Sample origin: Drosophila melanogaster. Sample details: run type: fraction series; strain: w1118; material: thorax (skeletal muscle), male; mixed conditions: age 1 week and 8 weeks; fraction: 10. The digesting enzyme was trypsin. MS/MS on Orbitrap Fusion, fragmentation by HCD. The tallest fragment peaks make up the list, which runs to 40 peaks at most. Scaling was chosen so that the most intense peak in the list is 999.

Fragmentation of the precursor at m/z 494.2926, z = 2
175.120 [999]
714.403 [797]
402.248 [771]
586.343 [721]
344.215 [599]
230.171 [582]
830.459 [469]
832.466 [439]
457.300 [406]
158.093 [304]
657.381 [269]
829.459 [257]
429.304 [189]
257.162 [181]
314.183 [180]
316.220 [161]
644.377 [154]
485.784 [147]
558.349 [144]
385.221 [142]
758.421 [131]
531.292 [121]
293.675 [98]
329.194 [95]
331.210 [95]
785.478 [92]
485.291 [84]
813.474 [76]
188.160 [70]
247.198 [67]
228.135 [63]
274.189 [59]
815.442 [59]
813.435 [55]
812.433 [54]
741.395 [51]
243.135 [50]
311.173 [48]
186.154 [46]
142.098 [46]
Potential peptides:
- (tmt)-NLEAGVR (99%)
Modified residues: a TMT 6/10/11-plex tag on the N-terminus
Molecular formula: C39[13C]4H75N12[15N]O13
Precursor error: -0.5 ppm
Intensity explained: 79%
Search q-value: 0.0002
From protein: MICOS complex subunit (Mic26-27, Q9VEY5)
Protein's organism: Drosophila melanogaster
Measured neutral mass: 986.571 Da
Marked peaks: 175.12: y1 +R | 274.19: y2 +V | 331.21: y3 +G | 402.25: y4 +A | 531.29: y5 +E | 644.38: y6 +L | 344.22: b1 +(tmt)-N | 457.30: b2 +L | 586.34: b3 +E | 657.38: b4 +A | 714.40: b5 +G | 813.47: b6 +V | 158.09: y1-17 | 257.16: y2-17 | 314.18: y3-17 | 385.22: y4-17 | 316.22: a1 | 429.30: a2 | 558.35: a3 | 785.48: a6 | 485.29: precursor-18^2 | 485.78: precursor-17^2 | 228.14: AGV internal | 243.14: LE internal | 230.17: intact tag